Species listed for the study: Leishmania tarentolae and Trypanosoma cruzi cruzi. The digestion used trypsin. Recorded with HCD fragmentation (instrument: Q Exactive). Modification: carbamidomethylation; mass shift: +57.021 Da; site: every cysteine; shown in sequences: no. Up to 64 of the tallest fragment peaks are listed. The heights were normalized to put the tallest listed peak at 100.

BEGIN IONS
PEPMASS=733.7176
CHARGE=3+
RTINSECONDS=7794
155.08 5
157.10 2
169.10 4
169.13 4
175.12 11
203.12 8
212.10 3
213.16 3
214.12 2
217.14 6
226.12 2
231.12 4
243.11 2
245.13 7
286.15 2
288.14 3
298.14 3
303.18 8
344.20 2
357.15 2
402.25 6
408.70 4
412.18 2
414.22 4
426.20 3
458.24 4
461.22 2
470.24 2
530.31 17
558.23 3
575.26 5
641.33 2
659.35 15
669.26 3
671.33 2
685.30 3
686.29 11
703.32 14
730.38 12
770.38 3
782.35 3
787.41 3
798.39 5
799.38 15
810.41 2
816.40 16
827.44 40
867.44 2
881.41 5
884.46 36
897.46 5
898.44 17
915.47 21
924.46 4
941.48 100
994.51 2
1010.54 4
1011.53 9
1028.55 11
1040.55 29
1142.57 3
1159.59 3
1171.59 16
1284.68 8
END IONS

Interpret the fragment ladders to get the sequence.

The 3+ precursor at m/z 733.7176 corresponds to a neutral mass of 2198.131 Da.

y series read C-terminus first; origin at water plus a proton (19.018):
y1 175.12: +156.10 = R
y2 303.18: +128.06 = Q
y3 402.25: +99.07 = V
y4 530.31: +128.06 = Q
y5 659.35: +129.04 = E
y6 730.38: +71.03 = A
y7 827.44: +97.06 = P
y8 884.46: +57.02 = G
y9 941.48: +57.02 = G
y10 1040.55: +99.07 = V
y11 1171.59: +131.04 = M
y12 1284.68: +113.09 = L/I
Subtract the last y ion from the whole peptide (MH+): 914.46 = a gap of unknown composition

Stepping through the b ions from the N-terminus, beginning from a proton (1.007):
b? 461.22: +460.21 = a gap of unknown composition
b? 575.26: +114.04 = N
b? 703.32: +128.06 = Q
b? 816.40: +113.08 = L/I
b? 915.47: +99.07 = V
b? 1028.55: +113.08 = L/I
b? 1159.59: +131.04 = M

Together the steps give [460.21]NQLVLMVGGPAEQVQR, with each open stretch written as its mass. L = Leu or Ile.

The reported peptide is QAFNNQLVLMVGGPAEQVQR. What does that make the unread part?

Gap 460.21 -> QAFN (460.207)
The whole peptide comes to 2198.127 Da, against 2198.131 measured.

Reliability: high, 99%
Interpreted peaks:
m/z 155.08: internal GP
m/z 157.10: internal VG
m/z 169.10: internal PA
m/z 175.12: y(1)
m/z 203.12: internal MV-CO
m/z 212.10: internal GGP
m/z 213.16: internal LV
m/z 214.12: internal VGG
m/z 217.14: internal LM-CO
m/z 226.12: internal GPA
m/z 231.12: internal MV
m/z 243.11: internal NQ
m/z 245.13: internal LM
m/z 286.15: y(2)-NH3
m/z 288.14: internal MVG
m/z 298.14: internal PAE
m/z 303.18: y(2)
m/z 344.20: internal VLM
m/z 357.15: internal NNQ
m/z 402.25: y(3)
m/z 414.22: y(7)²⁺
m/z 426.20: internal PAEQ
m/z 461.22: b(4)
m/z 470.24: internal NNQL
m/z 530.31: y(4)
m/z 558.23: b(5)-NH3
m/z 575.26: b(5)
m/z 641.33: y(5)-H2O
m/z 659.35: y(5)
m/z 685.30: b(6)-H2O
m/z 686.29: b(6)-NH3
m/z 703.32: b(6)
m/z 730.38: y(6)
m/z 798.39: b(7)-H2O
m/z 799.38: b(7)-NH3
m/z 810.41: y(7)-NH3
m/z 816.40: b(7)
m/z 827.44: y(7)
m/z 884.46: y(8)
m/z 897.46: b(8)-H2O
m/z 898.44: b(8)-NH3
m/z 915.47: b(8)
m/z 941.48: y(9)
m/z 1010.54: b(9)-H2O
m/z 1011.53: b(9)-NH3
m/z 1028.55: b(9)
m/z 1040.55: y(10)
m/z 1142.57: b(10)-NH3
m/z 1159.59: b(10)
m/z 1171.59: y(11)
m/z 1284.68: y(12)